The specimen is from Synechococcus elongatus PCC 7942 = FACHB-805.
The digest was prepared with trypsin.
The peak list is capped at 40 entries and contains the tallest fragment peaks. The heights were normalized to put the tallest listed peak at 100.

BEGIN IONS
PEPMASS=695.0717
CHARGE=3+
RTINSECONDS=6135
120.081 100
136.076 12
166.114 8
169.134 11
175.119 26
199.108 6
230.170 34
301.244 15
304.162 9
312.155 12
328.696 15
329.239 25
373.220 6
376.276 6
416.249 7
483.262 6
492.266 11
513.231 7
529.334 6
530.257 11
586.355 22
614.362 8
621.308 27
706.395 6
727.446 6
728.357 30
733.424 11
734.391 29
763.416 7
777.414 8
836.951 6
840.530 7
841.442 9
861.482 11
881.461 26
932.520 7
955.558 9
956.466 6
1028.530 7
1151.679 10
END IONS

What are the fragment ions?
175.119 = y1 | 373.220 = y3 | 614.362 = y5 | 727.446 = y6 | 840.530 = y7 | 955.558 = y8 | 1151.679 = y10 | 416.249 = b1 | 529.334 = b2 | 586.355 = b3 | 733.424 = b4 | 861.482 = b5 | 932.520 = b6 | 199.108 = int PT | 312.155 = int PVD | 120.081 = imm. F | 230.170 = intact tag

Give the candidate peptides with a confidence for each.
1) (tmt)-WLGFQAPVDLIQLPTR	99%

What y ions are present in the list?
y1, y3, y5, y6, y7, y8 and y10.

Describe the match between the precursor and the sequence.
The deviation from the calculated m/z of 695.0682 is +5.0 ppm.

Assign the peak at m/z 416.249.
Identity of m/z 416.249: b1 - the first residue (W), charge 1+.

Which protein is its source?
Glutamate racemase (murI, Q31KM8), residues 259 to 274.